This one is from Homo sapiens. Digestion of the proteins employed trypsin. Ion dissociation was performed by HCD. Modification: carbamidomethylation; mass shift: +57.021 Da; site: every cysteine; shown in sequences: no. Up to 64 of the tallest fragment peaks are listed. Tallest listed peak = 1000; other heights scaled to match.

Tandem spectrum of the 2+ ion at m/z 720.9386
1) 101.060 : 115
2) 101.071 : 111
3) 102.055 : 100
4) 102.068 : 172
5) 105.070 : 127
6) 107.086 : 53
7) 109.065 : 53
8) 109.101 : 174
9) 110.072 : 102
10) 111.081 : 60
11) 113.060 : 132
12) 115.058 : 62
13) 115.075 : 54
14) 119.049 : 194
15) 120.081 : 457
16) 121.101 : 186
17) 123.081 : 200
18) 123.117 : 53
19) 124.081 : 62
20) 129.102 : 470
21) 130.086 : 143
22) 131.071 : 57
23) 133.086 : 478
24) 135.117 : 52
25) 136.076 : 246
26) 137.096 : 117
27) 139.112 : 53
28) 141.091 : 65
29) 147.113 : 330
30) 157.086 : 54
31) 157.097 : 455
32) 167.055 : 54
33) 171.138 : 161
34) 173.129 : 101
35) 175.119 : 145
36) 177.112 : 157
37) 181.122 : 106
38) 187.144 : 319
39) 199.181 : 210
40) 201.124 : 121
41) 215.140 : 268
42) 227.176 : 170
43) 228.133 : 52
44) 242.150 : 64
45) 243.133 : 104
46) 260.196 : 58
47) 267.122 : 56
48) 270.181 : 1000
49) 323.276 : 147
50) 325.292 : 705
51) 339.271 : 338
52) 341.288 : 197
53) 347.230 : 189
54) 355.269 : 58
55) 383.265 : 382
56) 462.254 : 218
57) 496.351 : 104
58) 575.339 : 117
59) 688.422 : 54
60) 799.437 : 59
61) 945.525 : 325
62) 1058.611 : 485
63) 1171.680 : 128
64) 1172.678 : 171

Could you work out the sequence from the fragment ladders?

Since the precursor at m/z 720.9386 has charge 2+, its neutral mass is 1439.863 Da.

y series | from C-terminus | start H2O + H+ (19.018):
y1 147.113: +128.095 = K
y2 260.196: +113.083 = L/I
y3 347.230: +87.034 = S
y4 462.254: +115.024 = D
y5 575.339: +113.085 = L/I
y6 688.422: +113.083 = L/I
y8 945.525: +257.103 = a gap (could be A + W, or C(+57.02) + P, or E + Q, in either order)
y9 1058.611: +113.086 = L/I
y10 1171.680: +113.069 = L/I
The gap from the last y ion to the whole peptide (MH+) is 269.19, which corresponds to a gap (could be L/I + R, in either order)

From the N-terminus, the b series, with one proton (1.007) as its origin:
b? 157.097: +156.090 = a gap (could be R, or G + V, in either order)
b? 270.181: +113.084 = L/I
b? 383.265: +113.084 = L/I
b? 496.351: +113.086 = L/I

Reading, N- to C-terminus: <156.090>LLL<257.103>LLDSLK (unresolved stretches are given as masses). Any L could be I.

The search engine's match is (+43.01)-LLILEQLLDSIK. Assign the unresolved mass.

156.090 = (+43.01)-L (calculated 156.090)
257.103 = EQ (calculated 257.101)
Total: 1439.860 Da calculated, 1439.863 Da from the precursor.

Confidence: 99%
Assignments:
101.071: imm Q
102.055: imm E
129.102: a1
130.086: y1-NH3
147.113: y1
157.097: b1
260.196: y2
270.181: b2
347.230: y3
355.269: a3
383.265: b3
462.254: y4
496.351: b4
575.339: y5
688.422: y6
945.525: y8
1058.611: y9
1171.680: y10
1172.678: y10 isotope